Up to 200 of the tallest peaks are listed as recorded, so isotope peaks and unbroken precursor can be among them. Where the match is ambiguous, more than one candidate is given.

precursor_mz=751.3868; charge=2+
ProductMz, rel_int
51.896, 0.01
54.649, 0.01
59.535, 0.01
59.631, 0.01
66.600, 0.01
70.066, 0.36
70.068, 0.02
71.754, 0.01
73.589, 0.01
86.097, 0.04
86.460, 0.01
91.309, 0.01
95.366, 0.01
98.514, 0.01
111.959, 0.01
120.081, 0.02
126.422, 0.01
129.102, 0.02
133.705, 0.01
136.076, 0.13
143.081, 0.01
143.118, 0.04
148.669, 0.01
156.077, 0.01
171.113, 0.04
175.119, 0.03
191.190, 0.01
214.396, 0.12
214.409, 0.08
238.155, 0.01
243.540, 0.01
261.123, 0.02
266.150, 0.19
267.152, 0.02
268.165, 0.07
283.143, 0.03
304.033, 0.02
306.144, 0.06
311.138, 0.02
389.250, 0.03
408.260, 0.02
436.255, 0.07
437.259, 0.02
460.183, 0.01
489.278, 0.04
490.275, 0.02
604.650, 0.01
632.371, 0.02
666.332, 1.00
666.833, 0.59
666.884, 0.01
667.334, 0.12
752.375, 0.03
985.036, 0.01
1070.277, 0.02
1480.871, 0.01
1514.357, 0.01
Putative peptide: GLPPAPTTYDGSGLR
Estimated confidence: 0.90
Other candidates: n/a
Mods: none | Error: +1.2 ppm | Matched intensity: 77% | Bond coverage: 5 of 14 | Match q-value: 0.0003 | Source protein: 6,7-dimethyl-8-ribityllumazine synthase (CNAG_05712, J9VTV6) | Protein positions: 8-22
Fragment assignments: 70.07 -> imm. P, 86.10 -> imm. L/I, 136.08 -> imm. Y, 143.12 -> a2, 171.11 -> b2, 175.12 -> y1, 266.15 -> PPA internal, 267.15 -> PPA internal M+1, 268.17 -> b3, 408.26 -> a5, 436.26 -> b5, 437.26 -> b5 M+1, 489.28 -> y5, 666.33 -> y13++, 666.83 -> y13++ M+1, 667.33 -> y13++ M+2

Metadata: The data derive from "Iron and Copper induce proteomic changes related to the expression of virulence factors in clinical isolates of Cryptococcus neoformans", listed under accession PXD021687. Source species: Cryptococcus neoformans VNI. Cleavage enzyme: trypsin. Run on Q Exactive HF.